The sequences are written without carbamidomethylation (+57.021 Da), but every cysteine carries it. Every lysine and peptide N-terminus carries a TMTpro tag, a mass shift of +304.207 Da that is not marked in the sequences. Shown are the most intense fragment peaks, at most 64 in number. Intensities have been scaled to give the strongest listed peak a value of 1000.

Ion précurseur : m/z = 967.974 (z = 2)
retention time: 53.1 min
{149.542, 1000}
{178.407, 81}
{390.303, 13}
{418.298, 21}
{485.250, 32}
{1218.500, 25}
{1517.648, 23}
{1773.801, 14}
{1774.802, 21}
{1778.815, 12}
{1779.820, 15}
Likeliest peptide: IGLEGCLCQDFYR - 90%
PTMs: only the fixed ones
Share of listed intensity explained: 9%
From protein: Cleavage and polyadenylation specificity factor subunit 2 (CPSF2, Q9P2I0)
Observed mass: 1933.933 Da
Annotation: y3 at 485.25, y9 at 1218.50, y12 at 1517.65, b1 at 418.30, a1 at 390.30

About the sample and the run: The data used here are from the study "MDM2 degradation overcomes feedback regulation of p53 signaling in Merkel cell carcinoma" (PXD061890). The sample under study is from Homo sapiens. Enzyme: trypsin. Run on Orbitrap Fusion Lumos, fragmented with HCD.